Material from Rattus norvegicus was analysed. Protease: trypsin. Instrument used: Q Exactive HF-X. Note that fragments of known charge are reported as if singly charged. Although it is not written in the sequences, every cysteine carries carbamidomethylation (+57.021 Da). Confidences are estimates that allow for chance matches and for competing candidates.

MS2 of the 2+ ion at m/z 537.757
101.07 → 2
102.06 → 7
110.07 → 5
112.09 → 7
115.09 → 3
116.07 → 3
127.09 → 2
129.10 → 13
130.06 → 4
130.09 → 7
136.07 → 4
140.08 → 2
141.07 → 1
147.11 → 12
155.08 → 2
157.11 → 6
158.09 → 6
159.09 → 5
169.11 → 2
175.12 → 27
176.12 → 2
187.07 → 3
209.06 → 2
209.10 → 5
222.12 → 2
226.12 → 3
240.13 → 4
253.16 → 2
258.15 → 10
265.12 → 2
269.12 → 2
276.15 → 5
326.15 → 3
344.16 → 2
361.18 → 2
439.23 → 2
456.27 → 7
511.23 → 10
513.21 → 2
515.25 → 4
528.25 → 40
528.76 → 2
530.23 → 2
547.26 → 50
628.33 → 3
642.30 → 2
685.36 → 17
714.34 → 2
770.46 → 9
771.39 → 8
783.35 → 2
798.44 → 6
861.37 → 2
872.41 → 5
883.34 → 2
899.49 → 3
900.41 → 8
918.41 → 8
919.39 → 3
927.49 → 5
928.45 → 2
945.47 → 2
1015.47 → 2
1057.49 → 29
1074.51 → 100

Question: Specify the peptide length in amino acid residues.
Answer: 10 amino acid residues.

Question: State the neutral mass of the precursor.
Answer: 1073.499 Da; that is (m/z − 1.00728) times 2.

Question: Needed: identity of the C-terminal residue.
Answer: R = arginine.

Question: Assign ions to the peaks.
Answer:
y1 175.12
y3 361.18
y4 547.26
y8 861.37
y9 918.41
b6 528.25
b7 714.34
b9 900.41
y1-H2O 157.11
y1-NH3 158.09
y3-NH3 344.16
y4-NH3 530.23
b6-NH3 511.23
a9 872.41
p-H2O++ 528.76
p 1074.51
imm. E 102.06
imm. R-NH3 112.09
imm. W 159.09

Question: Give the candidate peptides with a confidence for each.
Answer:
1) RGAAGDWGER, 99%